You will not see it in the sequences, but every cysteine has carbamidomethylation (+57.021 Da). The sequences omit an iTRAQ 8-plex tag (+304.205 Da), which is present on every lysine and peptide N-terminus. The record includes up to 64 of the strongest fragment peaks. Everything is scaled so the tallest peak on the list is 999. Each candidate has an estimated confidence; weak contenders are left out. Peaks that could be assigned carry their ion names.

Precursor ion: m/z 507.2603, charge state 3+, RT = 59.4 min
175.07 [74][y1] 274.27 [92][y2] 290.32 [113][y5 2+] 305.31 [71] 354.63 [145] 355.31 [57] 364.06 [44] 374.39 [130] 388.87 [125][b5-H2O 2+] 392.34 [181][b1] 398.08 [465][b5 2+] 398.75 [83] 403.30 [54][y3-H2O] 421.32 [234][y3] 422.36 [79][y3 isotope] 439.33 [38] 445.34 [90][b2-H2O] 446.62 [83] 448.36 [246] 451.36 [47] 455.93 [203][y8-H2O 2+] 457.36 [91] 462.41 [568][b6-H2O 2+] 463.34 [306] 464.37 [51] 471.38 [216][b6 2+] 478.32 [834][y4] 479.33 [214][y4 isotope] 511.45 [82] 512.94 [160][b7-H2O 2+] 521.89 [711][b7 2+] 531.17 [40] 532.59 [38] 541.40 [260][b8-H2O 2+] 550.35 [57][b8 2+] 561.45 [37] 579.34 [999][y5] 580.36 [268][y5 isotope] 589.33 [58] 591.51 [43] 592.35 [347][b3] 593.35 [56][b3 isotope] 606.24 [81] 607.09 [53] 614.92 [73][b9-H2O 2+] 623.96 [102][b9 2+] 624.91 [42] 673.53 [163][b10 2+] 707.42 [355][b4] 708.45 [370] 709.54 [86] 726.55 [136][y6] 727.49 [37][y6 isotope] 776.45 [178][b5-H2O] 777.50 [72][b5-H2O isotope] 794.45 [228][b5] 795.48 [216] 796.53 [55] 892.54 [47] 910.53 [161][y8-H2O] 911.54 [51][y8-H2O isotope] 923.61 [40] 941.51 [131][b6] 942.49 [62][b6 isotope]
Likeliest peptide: SAEDSFTGFVR, confident, 99%
PTMs: only the fixed ones
Elemental formula: C60[13C]7H102N17[15N]O22
Calculated monoisotopic mass: 1518.7621 Da
Precursor mass error: -2.0 ppm
Intensity explained: 75%
Residues the ladder does not order: A2-E3

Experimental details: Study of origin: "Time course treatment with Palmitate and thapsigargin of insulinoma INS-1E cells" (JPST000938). The specimen is from Rattus rattus. Conditions of this sample: material: INS-1E insulinoma cells; strain: INS-1E. The protein sample was treated with trypsin for digestion. MS2 spectra: CID, acquired on LTQ Orbitrap Velos. Fragment masses are of low resolution, good to about 0.5 m/z.